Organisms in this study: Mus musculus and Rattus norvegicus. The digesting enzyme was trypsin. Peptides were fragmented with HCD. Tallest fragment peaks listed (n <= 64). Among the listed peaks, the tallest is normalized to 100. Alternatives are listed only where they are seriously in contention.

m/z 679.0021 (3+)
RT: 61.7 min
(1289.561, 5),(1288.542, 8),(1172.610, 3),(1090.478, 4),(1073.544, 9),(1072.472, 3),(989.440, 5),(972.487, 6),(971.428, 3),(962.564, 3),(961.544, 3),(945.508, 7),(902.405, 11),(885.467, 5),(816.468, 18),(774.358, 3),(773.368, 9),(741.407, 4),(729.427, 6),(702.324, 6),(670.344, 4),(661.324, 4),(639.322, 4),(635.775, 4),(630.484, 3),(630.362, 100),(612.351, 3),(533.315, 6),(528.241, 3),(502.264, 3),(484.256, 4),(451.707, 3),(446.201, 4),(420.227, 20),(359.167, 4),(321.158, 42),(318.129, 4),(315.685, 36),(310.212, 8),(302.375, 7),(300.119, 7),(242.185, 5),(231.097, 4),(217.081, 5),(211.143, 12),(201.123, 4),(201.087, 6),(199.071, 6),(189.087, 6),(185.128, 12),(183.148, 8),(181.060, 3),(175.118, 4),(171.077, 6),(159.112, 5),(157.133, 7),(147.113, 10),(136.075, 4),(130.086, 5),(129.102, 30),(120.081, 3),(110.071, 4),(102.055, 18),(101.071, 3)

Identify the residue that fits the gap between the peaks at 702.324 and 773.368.
Gap: 71.044 | Match: alanine (A) | Residue mass: 71.037

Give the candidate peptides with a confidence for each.
LKEDSEAESTESVPLVC[Propionamide]K
ID confidence: very likely
Competing matches: none

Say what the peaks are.
102.055 = imm E | 129.102 = y1-H2O | 130.086 = y1-NH3 | 147.113 = y1 | 171.077 = internal ST-H2O | 183.148 = internal PL-CO | 189.087 = internal ST | 199.071 = internal SE-H2O | 201.087 = internal EA | 211.143 = internal PL | 217.081 = internal SE | 231.097 = internal TE | 242.185 = b2 | 300.119 = internal EST-H2O | 310.212 = internal VPL | 315.685 = y5²⁺ | 318.129 = internal EST | 321.158 = y2 | 420.227 = y3 | 451.707 = b8²⁺ | 484.256 = internal PLVC[Propionamide] | 533.315 = y4 | 630.362 = y5 | 702.324 = b6 | 729.427 = y6 | 773.368 = b7 | 816.468 = y7 | 902.405 = b8 | 945.508 = y8 | 971.428 = b9-H2O | 989.440 = b9 | 1072.472 = b10-H2O | 1090.478 = b10 | 1288.542 = b12-H2O | 1289.561 = b12-H2O+i

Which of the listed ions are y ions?
y1, y2, y3, y4, y5, y6, y7 and y8.